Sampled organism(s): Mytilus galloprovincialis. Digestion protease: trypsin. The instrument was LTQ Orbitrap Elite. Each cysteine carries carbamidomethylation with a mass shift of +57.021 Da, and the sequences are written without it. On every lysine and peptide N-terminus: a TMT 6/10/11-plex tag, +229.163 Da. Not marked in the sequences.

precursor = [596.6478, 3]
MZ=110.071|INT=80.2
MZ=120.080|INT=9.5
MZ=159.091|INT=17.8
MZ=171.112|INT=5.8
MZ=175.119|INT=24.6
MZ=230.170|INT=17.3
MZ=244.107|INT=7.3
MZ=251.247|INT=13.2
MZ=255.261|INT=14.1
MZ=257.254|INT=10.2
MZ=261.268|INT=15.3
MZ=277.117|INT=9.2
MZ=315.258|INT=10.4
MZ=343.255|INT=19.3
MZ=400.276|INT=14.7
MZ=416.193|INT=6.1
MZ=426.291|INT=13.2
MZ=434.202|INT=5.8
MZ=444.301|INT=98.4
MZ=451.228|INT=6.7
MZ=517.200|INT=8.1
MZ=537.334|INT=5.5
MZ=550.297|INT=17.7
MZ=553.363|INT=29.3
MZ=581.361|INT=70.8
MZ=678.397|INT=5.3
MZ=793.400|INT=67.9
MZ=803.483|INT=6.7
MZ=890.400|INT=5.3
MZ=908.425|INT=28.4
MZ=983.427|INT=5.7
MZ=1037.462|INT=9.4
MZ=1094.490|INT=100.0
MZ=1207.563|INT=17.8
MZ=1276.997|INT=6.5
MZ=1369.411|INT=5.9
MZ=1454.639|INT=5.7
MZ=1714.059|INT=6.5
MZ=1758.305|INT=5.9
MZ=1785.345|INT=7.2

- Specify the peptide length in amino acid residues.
  Residues: 13.

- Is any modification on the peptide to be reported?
  Nope.

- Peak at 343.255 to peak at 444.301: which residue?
  That is a gap of 101.046, so it matches threonine (T) (residue mass 101.048).

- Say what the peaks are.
  imm(H)	110.071
imm(F)	120.080
imm(W)	159.091
internal IG	171.112
y1	175.119
cleaved tag	230.170
internal GW	244.107
internal FE	277.117
a1	315.258
b1	343.255
b2-H2O	426.291
y3-NH3	434.202
b2	444.301
y3	451.228
y4	550.297
a3	553.363
b3	581.361
y6	793.400
y7	908.425
y8	1037.462
y9	1094.490
y10	1207.563

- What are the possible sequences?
    LTHIGEDGWVFER [almost certain, 99%]

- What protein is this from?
  pyridoxal 5'-phosphate synthase (MGAL_10B043536, A0A8B6EXR5), residues 248 to 260.

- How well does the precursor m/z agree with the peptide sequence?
  By calculation the m/z is 596.6475, which means an error of +0.6 ppm.

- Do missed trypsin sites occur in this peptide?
  Count: 0.

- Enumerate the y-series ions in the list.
  y1, y3, y4, y6, y7, y8, y9 and y10.